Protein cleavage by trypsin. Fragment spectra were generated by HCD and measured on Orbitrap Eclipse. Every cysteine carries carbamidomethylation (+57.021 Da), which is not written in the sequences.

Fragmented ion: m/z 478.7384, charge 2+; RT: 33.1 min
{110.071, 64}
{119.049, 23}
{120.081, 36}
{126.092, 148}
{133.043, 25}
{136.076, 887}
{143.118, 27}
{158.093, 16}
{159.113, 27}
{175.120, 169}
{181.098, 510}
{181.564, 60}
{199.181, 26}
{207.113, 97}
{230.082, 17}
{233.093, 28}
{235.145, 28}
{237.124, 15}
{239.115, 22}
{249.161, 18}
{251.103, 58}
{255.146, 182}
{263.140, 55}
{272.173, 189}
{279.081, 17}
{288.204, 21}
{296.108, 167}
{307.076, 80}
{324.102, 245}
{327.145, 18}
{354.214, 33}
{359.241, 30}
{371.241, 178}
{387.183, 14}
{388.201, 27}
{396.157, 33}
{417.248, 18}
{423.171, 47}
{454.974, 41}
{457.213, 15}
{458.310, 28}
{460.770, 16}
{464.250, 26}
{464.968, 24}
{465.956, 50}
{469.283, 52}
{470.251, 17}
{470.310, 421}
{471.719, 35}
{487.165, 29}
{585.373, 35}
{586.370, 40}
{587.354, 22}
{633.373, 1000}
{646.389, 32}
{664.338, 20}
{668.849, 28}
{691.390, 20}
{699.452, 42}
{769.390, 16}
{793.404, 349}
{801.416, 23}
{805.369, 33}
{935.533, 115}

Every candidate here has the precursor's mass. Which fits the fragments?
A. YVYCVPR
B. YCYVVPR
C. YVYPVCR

Best fit: B

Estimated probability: 99%
Peak assignments: y1 (175.120) | y2 (272.173) | y3 (371.241) | y4 (470.310) | y5 (633.373) | y6 (793.404) | b2 (324.102) | b3 (487.165) | y1-17 (158.093) | y2-17 (255.146) | y3-17 (354.214) | a2 (296.108) | int YV-28 (235.145) | int YV (263.140) | int CYV (423.171) | imm C(cam) (133.043) | imm Y (136.076)